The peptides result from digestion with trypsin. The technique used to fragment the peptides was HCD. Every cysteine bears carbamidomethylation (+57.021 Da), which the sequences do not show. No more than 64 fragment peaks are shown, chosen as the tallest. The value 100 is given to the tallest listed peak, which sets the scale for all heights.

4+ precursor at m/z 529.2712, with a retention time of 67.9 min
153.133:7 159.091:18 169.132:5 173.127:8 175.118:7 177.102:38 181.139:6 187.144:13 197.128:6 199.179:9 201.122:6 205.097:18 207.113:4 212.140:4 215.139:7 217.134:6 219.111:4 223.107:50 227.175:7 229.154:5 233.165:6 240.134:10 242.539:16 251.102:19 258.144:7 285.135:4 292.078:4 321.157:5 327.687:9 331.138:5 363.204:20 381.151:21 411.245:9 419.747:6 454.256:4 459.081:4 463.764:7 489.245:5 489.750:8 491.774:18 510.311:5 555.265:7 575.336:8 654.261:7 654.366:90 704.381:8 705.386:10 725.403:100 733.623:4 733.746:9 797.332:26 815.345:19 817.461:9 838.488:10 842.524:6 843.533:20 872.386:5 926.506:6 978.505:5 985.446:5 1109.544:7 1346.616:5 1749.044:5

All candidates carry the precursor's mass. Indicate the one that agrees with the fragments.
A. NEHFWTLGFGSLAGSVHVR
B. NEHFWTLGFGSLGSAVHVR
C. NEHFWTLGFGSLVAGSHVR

Answer: A
b and y ions with a match: 13 for A, 11 for B and 10 for C.

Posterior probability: 99%
Marked peaks:
159.091,imm W
173.127,internal SL-CO
175.118,y1
177.102,internal GF-CO
187.144,internal TL-CO
197.128,internal TL-H2O
201.122,internal SL
205.097,internal GF
215.139,internal TL
240.134,internal GSL-H2O
258.144,internal GSL
285.135,internal HF
327.687,y6²⁺
363.204,y7²⁺
381.151,b3
411.245,y3
419.747,y8²⁺
454.256,y9-H2O²⁺
491.774,y10²⁺
510.311,y4
654.366,y6
725.403,y7
797.332,b6-H2O
815.345,b6
838.488,y8
985.446,b8